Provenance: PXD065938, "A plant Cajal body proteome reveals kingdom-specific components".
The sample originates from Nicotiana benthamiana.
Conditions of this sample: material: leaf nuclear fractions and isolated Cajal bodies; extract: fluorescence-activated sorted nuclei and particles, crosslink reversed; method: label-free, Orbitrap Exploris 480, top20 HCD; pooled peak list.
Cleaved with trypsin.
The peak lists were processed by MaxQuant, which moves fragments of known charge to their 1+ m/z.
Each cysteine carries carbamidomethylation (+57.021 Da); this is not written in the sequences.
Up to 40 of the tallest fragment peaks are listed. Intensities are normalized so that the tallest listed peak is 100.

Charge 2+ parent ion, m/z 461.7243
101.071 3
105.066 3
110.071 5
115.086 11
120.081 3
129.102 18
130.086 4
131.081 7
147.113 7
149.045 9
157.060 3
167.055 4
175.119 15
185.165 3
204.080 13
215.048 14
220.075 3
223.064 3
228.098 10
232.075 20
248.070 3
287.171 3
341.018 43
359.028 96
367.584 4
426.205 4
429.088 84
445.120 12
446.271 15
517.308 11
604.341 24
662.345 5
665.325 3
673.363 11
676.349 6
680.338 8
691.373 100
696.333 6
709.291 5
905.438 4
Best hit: ACSSASIAR
Certainty: secure, 99%
Mods: only the fixed ones; Molecular formula: C35H63N13O14S; Calculated monoisotopic mass: 921.4338 Da; Mass error: +0.3 ppm; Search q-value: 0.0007
Assignments:
175.119,y1
446.271,y4
517.308,y5
604.341,y6
691.373,y7
426.205,y8(2+)
232.075,b2
673.363,y7-18
204.080,a2